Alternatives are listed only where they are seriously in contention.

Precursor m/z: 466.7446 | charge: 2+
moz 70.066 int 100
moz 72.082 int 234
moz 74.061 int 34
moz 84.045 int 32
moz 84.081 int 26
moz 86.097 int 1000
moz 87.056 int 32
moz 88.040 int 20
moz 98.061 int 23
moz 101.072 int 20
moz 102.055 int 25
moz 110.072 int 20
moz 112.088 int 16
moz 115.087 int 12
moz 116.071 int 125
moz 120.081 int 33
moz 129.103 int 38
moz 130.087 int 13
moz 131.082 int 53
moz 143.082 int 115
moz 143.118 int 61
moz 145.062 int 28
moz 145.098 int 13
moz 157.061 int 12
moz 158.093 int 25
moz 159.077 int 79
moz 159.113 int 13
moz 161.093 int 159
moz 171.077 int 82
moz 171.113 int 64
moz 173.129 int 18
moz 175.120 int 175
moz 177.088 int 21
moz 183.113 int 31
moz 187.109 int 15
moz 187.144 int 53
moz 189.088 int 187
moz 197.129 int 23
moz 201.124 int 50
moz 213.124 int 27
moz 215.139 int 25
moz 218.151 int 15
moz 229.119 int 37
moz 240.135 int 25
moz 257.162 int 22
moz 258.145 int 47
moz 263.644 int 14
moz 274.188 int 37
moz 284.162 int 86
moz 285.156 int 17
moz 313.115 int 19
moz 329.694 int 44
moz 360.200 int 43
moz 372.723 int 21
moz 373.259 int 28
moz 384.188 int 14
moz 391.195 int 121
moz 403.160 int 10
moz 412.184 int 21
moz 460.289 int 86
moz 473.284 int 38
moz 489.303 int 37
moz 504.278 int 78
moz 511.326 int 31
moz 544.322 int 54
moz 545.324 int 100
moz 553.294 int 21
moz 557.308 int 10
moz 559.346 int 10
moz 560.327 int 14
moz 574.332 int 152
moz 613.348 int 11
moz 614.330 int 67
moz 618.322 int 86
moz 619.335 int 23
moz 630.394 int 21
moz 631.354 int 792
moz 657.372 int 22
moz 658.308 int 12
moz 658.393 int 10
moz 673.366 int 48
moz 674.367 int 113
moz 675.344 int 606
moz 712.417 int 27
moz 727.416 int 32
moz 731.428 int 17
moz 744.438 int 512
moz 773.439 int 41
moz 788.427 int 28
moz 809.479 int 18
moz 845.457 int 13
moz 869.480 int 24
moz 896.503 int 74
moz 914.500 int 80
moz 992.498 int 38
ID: SGIGNISER (secure)
Formula: C37H65N13O15
Calculated monoisotopic mass: 931.4723 Da
Error: +2.5 ppm
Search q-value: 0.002
From protein: Fanconi anemia core complex-associated protein 100 (FAAP100, Q0VG06)
Residues: 460-468
Peak labels: 175.12: y1, 391.20: y3, 504.28: y4, 618.32: y5, 675.34: y6, 788.43: y7, 845.46: y8, 145.06: b2, 258.15: b3, 158.09: y1-NH3, 240.14: b3-H2O, 412.18: b5-NH3, 285.16: int. IGN, 84.05: immonium E-H2O, 86.10: immonium L/I, 87.06: immonium N, 102.06: immonium E, 112.09: immonium R-NH3

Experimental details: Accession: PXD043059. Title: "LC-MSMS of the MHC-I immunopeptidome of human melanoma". Origin (species): Homo sapiens. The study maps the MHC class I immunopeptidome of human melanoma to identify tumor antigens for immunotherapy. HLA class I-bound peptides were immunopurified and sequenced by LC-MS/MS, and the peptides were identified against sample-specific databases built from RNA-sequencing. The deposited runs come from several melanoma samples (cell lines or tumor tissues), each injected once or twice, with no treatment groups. Sample conditions: extract: MHC class I immunoprecipitated peptides. Enzyme field: none; sample not digested. Mass spectrometer: orbitrap.